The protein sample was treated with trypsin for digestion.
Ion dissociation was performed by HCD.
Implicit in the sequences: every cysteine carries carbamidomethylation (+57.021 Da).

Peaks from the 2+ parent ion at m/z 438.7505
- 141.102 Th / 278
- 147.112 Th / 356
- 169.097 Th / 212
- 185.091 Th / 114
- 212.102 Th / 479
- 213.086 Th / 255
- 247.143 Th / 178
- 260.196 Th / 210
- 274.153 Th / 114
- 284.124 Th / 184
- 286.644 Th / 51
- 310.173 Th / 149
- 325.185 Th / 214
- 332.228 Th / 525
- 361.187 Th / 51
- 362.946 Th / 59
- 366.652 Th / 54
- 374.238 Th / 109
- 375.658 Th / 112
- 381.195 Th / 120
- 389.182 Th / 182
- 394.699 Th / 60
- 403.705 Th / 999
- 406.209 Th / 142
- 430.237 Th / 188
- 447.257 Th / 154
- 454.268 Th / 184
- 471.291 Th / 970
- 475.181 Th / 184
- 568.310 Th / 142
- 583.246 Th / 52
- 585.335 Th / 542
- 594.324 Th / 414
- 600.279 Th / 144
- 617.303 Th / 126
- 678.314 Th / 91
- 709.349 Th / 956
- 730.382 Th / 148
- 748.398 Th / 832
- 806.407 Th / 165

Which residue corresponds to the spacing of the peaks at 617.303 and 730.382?
With a residue mass of 113.084, leucine or isoleucine (L/I) matches the gap of 113.079.

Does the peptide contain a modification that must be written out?
No, none to report.

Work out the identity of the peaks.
{"y1": 147.112, "internal-NP": 212.102, "y2": 260.196, "b2-18": 274.153, "internal-PNL": 325.185, "y3": 374.238, "b3-17": 389.182, "b3": 406.209, "parent-17^2": 430.237, "y4-17": 454.268, "y4": 471.291, "y5-17": 568.310, "y5": 585.335, "b5-17": 600.279, "b5": 617.303, "b6": 730.382, "y6": 748.398}

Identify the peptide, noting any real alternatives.
1. KYNPNLK (0.99)

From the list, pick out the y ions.
y1, y2, y3, y4, y5 and y6.

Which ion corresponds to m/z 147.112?
The peak at m/z 147.112 comes from y1, that is, the last residue (K), charge 1+.